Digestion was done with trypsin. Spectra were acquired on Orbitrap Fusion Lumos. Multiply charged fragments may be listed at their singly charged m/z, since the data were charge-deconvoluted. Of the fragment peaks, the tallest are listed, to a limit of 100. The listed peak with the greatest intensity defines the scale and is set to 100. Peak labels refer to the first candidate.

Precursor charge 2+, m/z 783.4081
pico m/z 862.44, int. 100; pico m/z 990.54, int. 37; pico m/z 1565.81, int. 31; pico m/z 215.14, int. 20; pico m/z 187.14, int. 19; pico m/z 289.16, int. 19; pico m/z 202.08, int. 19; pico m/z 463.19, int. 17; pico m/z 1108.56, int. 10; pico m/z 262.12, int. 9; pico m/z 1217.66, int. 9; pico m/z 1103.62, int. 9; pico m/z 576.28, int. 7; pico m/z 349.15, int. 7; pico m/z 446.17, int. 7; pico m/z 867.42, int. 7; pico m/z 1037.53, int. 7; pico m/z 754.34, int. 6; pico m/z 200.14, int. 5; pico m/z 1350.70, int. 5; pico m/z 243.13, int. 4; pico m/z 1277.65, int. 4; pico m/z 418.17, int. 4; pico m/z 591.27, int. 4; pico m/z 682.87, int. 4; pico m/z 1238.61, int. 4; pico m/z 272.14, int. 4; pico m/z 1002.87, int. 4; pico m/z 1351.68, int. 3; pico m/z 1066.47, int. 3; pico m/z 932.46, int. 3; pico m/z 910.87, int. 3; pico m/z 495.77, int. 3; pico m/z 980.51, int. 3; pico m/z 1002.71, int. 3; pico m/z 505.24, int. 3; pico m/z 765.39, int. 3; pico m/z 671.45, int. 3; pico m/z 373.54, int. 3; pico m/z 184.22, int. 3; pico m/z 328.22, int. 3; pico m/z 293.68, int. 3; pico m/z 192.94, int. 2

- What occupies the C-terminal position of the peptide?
  The residue is arginine (R).

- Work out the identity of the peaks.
  y(2) +NR = 289.16; y(4) +TD = 505.24; y(6) +IF = 765.39; y(7) +P = 862.44; y(8) +K = 990.54; y(8)²⁺ = 495.77; y(9) +I = 1103.62; y(10) +N = 1217.66; y(11)²⁺ +F = 682.87; b(2) +SN = 202.08; b(3) +F = 349.15; b(4) +N = 463.19; b(5) +I = 576.28; b(11) = 1277.65; y(2)-NH3 = 272.14; b(4)-NH3 = 446.17; precursor = 1565.81; int. NF = 262.12

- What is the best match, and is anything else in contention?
  SNFNIKPIFTDNR (0.99)

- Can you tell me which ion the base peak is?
  mz=862.44; ion=y(7); description=the last 7 residues (PIFTDNR), charge 1+

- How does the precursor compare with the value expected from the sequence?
  The calculated m/z comes out at 783.4072, for an error of +1.2 ppm.